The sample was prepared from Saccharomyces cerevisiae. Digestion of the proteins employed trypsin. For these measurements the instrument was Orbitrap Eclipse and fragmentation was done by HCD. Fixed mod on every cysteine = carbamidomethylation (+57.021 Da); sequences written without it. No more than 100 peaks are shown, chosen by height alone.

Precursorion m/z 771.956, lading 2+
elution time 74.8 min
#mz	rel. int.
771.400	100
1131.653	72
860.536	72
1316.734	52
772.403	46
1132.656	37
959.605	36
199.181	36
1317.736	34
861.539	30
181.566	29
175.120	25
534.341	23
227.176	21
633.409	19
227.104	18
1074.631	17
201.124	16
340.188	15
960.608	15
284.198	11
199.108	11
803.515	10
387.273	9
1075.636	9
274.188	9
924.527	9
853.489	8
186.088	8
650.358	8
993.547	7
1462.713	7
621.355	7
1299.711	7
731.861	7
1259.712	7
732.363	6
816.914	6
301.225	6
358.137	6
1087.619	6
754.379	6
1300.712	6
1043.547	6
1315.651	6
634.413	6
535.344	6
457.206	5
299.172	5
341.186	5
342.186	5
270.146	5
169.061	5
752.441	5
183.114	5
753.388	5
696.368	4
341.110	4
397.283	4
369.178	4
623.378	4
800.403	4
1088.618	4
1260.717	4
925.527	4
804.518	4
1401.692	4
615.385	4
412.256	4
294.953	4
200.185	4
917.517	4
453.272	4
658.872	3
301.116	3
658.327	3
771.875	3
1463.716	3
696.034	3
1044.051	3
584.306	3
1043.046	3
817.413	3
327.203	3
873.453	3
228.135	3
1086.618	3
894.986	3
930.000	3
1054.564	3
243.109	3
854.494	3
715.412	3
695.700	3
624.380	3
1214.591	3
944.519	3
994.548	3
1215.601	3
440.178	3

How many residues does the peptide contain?
14 residues.

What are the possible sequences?
LLGQGDVGK(+42.01)VFLVR (99%)

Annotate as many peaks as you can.
175.12 = y1 | 186.09 = internal GQ | 199.18 = a2 | 200.19 = a2 isotope | 227.18 = b2 | 228.14 = internal GK(+42.01) | 243.11 = internal GQG | 274.19 = y2 | 284.20 = b3 | 299.17 = internal LGQ | 301.12 = internal QGD | 327.20 = internal VGK(+42.01) | 358.14 = internal GQGD | 387.27 = y3 | 412.26 = b4 | 534.34 = y4 | 535.34 = y4 isotope | 584.31 = b6 | 621.36 = y11-H2O²⁺ | 633.41 = y5 | 634.41 = y5 isotope | 650.36 = y12-NH3²⁺ | 658.87 = y12²⁺ | 715.41 = y13²⁺ | 803.52 = y6 | 804.52 = y6 isotope | 860.54 = y7 | 861.54 = y7 isotope | 959.61 = y8 | 960.61 = y8 isotope | 1074.63 = y9 | 1075.64 = y9 isotope | 1131.65 = y10 | 1132.66 = y10 isotope | 1259.71 = y11 | 1260.72 = y11 isotope | 1299.71 = y12-NH3 | 1300.71 = y12-NH3 isotope | 1316.73 = y12 | 1317.74 = y12 isotope

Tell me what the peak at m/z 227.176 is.
Identity of m/z 227.176: b2 - the first 2 residues (LL), charge 1+.